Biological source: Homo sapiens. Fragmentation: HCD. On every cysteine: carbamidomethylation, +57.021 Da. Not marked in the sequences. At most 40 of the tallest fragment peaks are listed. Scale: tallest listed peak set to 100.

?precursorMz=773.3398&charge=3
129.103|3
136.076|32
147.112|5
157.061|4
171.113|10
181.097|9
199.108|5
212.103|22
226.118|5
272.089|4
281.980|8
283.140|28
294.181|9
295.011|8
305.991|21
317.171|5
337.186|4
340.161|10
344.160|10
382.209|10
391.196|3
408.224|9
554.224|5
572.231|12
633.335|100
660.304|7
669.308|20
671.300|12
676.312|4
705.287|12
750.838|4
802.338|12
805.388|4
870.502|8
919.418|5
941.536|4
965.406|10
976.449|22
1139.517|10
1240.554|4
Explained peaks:
  147.112 y1
  294.181 y2
  408.224 y3
  633.335 y5
  317.171 y5++
  805.388 y7
  919.418 y8
  976.449 y9
  1139.517 y10
  1240.554 y11
  669.308 y12++
  750.838 y13++
  572.231 b6
  671.300 b7
  129.103 y1-H2O
  391.196 y3-NH3
  660.304 y12-H2O++
  157.061 b2-H2O
  272.089 b3-H2O
  554.224 b6-H2O
  171.113 internal AV
  181.097 internal PT-H2O
  199.108 internal PT
  212.103 internal PN
  226.118 internal PQ
  283.140 internal PNA
  340.161 internal PQN
  382.209 internal PNAV
  136.076 Y immonium
Candidate: SSDPNAVM[Oxidation]YPTYGNGDPQNFK (0.99)
Modified residues: oxidation on M8
From protein: Matrilysin (MMP7, P09237)
Position in protein: 225-245
Species: Homo sapiens
Stretches of unproven order: S1-A6, G15-D16, P17-Q18